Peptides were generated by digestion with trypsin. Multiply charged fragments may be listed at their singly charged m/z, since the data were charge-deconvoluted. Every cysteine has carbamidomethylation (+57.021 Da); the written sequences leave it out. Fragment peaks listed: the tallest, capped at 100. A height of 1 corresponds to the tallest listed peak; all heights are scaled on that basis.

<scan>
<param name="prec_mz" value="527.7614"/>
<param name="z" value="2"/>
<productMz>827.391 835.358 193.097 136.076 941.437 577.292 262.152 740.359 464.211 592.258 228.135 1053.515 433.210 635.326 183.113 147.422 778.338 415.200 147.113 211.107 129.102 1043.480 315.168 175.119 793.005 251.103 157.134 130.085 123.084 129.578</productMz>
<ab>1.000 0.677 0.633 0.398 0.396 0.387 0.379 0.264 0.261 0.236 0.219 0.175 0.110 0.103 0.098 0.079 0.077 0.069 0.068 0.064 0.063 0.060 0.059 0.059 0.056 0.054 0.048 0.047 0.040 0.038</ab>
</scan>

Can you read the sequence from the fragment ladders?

The precursor at m/z 527.7614, charge 2+, has a neutral mass of 1053.508 Da.

y ions, from the C-terminus, starting at water plus a proton (19.018):
y1 175.119: +156.101 = R
y2 262.152: +87.033 = S
y4 464.211: +202.059 = a gap that fits A + M, or D + S (order open)
y5 577.292: +113.081 = L/I
y6 740.359: +163.067 = Y
y7 827.391: +87.032 = S
y8 941.437: +114.046 = N
From the final y ion to the whole peptide (MH+): 113.08 = L/I

b series, N-terminal end first, starting from the mass of a proton (1.007):
b2 228.135: +227.128 = a gap that fits A + R, or L/I + N, or Q + V (order open)
b3 315.168: +87.033 = S

These singly charged ions give only part of the sequence: LNSYL<gap 202.059>SR. Mass does not tell L from I, so L stands for either.

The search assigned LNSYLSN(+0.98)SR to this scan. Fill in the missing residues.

SN(+0.98) accounts for the 202.059 gap (calc. 202.059).
Calculated mass 1053.509 Da; observed 1053.508 Da.

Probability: 99%
Identified fragments: imm. Y at 136.08; y1 at 175.12; b2-NH3 at 211.11; b2 at 228.14; internal SY at 251.10; y2 at 262.15; b3 at 315.17; y4 at 464.21; y5 at 577.29; y6 at 740.36; y7 at 827.39; y8 at 941.44